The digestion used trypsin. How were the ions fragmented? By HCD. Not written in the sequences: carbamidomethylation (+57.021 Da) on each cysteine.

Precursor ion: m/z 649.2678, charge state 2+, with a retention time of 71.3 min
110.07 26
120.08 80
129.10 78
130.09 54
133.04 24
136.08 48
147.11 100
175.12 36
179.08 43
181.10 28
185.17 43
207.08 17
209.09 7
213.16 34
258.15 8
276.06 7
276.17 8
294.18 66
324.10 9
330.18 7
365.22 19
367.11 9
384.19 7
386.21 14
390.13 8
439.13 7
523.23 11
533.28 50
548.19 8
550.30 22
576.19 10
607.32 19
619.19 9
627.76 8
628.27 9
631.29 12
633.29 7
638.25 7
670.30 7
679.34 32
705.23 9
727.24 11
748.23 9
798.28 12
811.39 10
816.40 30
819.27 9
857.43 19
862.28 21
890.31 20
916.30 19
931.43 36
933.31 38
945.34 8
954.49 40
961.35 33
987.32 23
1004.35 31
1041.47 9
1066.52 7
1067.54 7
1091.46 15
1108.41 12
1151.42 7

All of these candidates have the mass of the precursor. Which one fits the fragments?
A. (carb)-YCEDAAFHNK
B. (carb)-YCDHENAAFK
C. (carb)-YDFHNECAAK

Final answer: B, (carb)-YCDHENAAFK. The number of matched b and y ions is 6 for A, 16 for B and 4 for C.

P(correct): 99%
Assignments: 147.11: y1 | 294.18: y2 | 365.22: y3 | 550.30: y5 | 679.34: y6 | 816.40: y7 | 931.43: y8 | 1091.46: y9 | 207.08: b1 | 367.11: b2 | 619.19: b4 | 748.23: b5 | 862.28: b6 | 933.31: b7 | 1004.35: b8 | 1151.42: b9 | 129.10: y1-H2O | 130.09: y1-NH3 | 276.17: y2-H2O | 916.30: b7-NH3 | 987.32: b8-NH3 | 179.08: a1 | 276.06: internal CD | 110.07: immonium H | 120.08: immonium F | 133.04: immonium C(cam) | 136.08: immonium Y